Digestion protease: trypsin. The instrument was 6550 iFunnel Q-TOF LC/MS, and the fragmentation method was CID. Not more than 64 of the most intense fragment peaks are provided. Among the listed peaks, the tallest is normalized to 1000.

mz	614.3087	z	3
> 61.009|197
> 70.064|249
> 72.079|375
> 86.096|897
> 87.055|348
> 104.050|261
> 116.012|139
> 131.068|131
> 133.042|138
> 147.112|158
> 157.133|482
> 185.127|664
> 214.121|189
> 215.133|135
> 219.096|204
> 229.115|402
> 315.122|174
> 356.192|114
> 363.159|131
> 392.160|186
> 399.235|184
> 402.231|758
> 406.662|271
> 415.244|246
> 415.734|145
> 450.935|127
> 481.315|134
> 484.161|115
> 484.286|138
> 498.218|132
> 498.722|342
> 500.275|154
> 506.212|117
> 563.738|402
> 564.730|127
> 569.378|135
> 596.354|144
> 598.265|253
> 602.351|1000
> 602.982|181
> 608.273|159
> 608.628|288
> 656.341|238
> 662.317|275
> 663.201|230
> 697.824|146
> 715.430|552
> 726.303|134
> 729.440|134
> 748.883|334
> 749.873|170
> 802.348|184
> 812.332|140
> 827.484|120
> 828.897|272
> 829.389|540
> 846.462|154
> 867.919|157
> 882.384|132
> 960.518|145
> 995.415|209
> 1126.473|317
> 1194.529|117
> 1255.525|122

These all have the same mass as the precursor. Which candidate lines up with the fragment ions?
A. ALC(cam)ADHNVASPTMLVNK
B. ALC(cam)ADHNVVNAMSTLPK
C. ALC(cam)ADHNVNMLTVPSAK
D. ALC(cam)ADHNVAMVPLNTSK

Candidate C: ALC(cam)ADHNVNMLTVPSAK.

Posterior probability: 0.99
Peak annotations: 70.064 (imm(P)), 72.079 (imm(V)), 86.096 (imm(L/I)), 87.055 (imm(N)), 104.050 (imm(M)), 133.042 (imm(C(cam))), 147.112 (y1), 157.133 (a2), 185.127 (b2), 402.231 (y4), 484.161 (int(C(cam)ADH)), 498.218 (b9^2+), 563.738 (b10^2+), 602.351 (y6), 608.628 (prec-NH3^3+), 715.430 (y7), 748.883 (y14^2+), 828.897 (y15^2+), 846.462 (y8), 960.518 (y9), 995.415 (b9), 1126.473 (b10)